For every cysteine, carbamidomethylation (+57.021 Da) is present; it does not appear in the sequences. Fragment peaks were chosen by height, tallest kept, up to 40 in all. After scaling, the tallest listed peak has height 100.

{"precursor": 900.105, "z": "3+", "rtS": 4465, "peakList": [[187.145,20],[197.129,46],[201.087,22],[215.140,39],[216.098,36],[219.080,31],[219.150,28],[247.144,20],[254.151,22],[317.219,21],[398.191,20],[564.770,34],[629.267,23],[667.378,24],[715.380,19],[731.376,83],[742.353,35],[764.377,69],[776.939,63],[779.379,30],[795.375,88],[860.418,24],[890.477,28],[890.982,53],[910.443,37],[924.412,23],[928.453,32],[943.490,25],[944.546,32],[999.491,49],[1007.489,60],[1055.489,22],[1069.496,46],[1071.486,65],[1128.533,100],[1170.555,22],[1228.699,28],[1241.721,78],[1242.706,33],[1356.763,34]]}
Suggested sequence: IAELM(+15.99)PGASGAEVKGVCTEAGMYALR via the M+1 peak, probability 0.55 / TIDLTQNPFGNLGHTTGGLGDHAM(+15.99)SK, probability 0.15 / other, probability 0.30
Measured neutral mass: 2697.293 Da (M+1 peak)
Interpreted peaks (best match): y8 910.443; y23(3+) 795.375; b10 943.490; y7-NH3 764.377

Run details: Digestion: trypsin. The instrument in this experiment was Q Exactive HF; ions were fragmented by HCD.